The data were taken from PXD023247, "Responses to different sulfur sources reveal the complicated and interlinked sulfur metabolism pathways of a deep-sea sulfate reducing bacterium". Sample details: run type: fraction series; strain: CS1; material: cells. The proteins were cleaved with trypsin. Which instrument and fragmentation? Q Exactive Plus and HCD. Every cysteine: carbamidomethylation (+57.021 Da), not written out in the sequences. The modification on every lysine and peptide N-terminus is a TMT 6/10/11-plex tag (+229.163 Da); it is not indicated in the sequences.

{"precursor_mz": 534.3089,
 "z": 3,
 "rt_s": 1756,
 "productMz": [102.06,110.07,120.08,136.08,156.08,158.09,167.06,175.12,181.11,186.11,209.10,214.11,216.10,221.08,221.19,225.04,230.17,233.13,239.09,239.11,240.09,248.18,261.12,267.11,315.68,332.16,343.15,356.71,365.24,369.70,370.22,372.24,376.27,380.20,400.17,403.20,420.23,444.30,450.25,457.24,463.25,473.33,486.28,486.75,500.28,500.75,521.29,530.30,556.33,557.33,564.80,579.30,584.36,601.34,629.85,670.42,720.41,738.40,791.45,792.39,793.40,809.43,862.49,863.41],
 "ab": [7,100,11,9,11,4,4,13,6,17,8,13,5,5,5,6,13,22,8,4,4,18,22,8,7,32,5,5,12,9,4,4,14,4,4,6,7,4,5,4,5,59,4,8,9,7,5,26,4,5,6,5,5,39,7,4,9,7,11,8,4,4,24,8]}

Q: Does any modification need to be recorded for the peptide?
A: None to report.

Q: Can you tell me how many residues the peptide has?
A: Residue count: 10.

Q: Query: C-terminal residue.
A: Lysine (K)

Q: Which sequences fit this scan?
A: TLFEAAHEPK
Chance of being right: 0.99

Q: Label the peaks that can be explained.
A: y1+ 376.27; y2+ 473.33; y4++ 370.22; b2+ 444.30; b4+ 720.41; b5+ 791.45; b6+ 862.49; b7++ 500.28; b8++ 564.80; y3-H2O+ 584.36; imm(E) 102.06; imm(H) 110.07; imm(F) 120.08; intact tag 230.17